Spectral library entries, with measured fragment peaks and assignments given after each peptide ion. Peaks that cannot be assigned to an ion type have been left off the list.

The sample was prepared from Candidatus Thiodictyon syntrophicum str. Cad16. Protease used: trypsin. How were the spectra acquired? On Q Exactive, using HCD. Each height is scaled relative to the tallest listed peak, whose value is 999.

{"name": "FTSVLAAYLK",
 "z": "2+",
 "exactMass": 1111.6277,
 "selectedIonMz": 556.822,
 "msms": [[965.57, 230, "y9+"], [864.52, 840, "y8+"], [777.49, 213, "y7+"], [678.42, 512, "y6+"], [565.33, 475, "y5+"], [494.30, 178, "y4+"], [424.26, 84, "y8-NH3++"], [423.26, 170, "y3+"], [419.23, 144, "internal-LAAY"], [417.21, 66, "b4-H2O+"], [318.14, 222, "b3-H2O+"], [306.14, 53, "internal-AAY"], [260.20, 174, "y2+"], [256.17, 83, "internal-LAA"], [249.12, 375, "b2+"], [235.11, 33, "internal-AY"], [231.11, 263, "b2-H2O+"], [221.13, 793, "a2+"], [187.11, 145, "internal-SV"], [185.13, 47, "internal-LA"], [159.11, 70, "internal-SV-CO"], [147.11, 133, "y1+"], [136.08, 148, "immonium Y"], [130.09, 43, "y1-NH3+"], [129.10, 49, "y1-H2O+"], [120.08, 999, "immonium F"]]}
Confidence: 99%

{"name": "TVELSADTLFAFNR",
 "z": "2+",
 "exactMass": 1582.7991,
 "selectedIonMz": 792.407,
 "msms": [[1383.69, 300, "y12+"], [1254.65, 630, "y11+"], [1141.56, 734, "y10+"], [1054.53, 522, "y9+"], [983.49, 541, "y8+"], [868.47, 519, "y7+"], [654.34, 510, "y5+"], [507.27, 405, "y4+"], [330.17, 560, "b3+"], [289.16, 152, "y2+"], [215.14, 115, "internal-TL"], [201.12, 719, "b2+"], [183.11, 108, "b2-H2O+"], [175.12, 335, "y1+"], [173.13, 999, "a2+"], [120.08, 364, "immonium F"]]}
Confidence: 99%

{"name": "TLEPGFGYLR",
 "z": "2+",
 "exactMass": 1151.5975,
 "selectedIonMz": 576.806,
 "msms": [[938.47, 270, "y8+"], [920.47, 35, "y8-H2O+"], [809.43, 999, "y7+"], [792.41, 30, "y7-NH3+"], [712.38, 222, "y6+"], [655.36, 83, "y5+"], [508.29, 198, "y4+"], [405.22, 256, "y7++"], [344.18, 53, "b3+"], [288.20, 24, "y2+"], [215.14, 456, "b2+"], [197.13, 18, "b2-H2O+"], [187.14, 965, "a2+"], [175.12, 129, "y1+"], [157.11, 13, "y1-H2O+"], [155.08, 37, "internal-PG"], [136.08, 48, "immonium Y"], [127.09, 13, "internal-PG-CO"], [120.08, 413, "immonium F"]]}
Confidence: 99%

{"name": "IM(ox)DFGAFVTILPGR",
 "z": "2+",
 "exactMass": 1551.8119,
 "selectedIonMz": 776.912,
 "msms": [[1292.70, 838, "y12+"], [1177.68, 281, "y11+"], [1030.60, 707, "y10+"], [973.59, 199, "y9+"], [902.55, 662, "y8+"], [755.48, 490, "y7+"], [656.41, 600, "y6+"], [587.28, 66, "b6-CH4SO+"], [555.36, 88, "y5+"], [442.28, 562, "y4+"], [410.14, 77, "internal-M(ox)DF"], [376.15, 450, "b3+"], [329.19, 999, "y3+"], [320.12, 34, "internal-DFG"], [312.17, 67, "y3-NH3+"], [276.13, 61, "internal-FGA"], [263.07, 250, "internal-M(ox)D"], [261.13, 90, "b2+"], [232.14, 33, "y2+"], [197.13, 90, "b2-CH4SO+"], [175.12, 208, "y1+"], [120.08, 302, "immonium F"]]}
Confidence: 99%

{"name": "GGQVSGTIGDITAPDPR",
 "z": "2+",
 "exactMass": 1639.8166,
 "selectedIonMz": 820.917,
 "msms": [[1398.73, 32, "y14+"], [1299.65, 161, "y13+"], [1281.63, 39, "y13-H2O+"], [1212.62, 103, "y12+"], [1155.60, 39, "y11+"], [1054.55, 89, "y10+"], [941.47, 274, "y9+"], [769.42, 27, "y7+"], [682.35, 26, "b8-H2O+"], [656.34, 79, "y6+"], [569.27, 33, "b7-H2O+"], [555.29, 31, "y5+"], [484.25, 31, "y4+"], [467.23, 32, "y4-NH3+"], [342.18, 39, "b4+"], [314.18, 38, "a4+"], [272.17, 999, "y2+"], [243.11, 276, "b3+"], [186.09, 30, "internal-GQ"], [175.12, 91, "y1+"]]}
Confidence: 99%